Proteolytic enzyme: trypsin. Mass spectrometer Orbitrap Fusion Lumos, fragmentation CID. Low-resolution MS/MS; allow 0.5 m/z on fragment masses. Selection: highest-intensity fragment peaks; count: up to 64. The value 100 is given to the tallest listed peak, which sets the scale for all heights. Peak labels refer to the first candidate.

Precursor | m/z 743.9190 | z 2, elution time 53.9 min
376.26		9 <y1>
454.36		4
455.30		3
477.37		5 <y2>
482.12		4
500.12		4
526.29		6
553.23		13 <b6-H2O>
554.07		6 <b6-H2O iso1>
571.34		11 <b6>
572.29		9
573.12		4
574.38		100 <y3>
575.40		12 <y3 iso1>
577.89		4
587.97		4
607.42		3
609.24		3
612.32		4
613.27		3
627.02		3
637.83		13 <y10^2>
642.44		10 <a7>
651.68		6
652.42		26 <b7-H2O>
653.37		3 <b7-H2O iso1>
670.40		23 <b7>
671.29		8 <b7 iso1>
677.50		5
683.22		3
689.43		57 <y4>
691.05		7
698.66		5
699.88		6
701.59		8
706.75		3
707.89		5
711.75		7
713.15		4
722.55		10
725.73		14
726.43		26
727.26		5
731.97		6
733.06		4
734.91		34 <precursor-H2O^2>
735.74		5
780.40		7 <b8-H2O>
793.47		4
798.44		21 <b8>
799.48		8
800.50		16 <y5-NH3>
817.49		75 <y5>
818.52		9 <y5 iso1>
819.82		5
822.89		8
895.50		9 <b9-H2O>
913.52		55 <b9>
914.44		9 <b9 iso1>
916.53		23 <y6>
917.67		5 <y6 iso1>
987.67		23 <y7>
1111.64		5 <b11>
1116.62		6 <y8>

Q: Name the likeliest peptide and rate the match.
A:
1) VLGTEAVQDPTK(+229.16)	high, 99%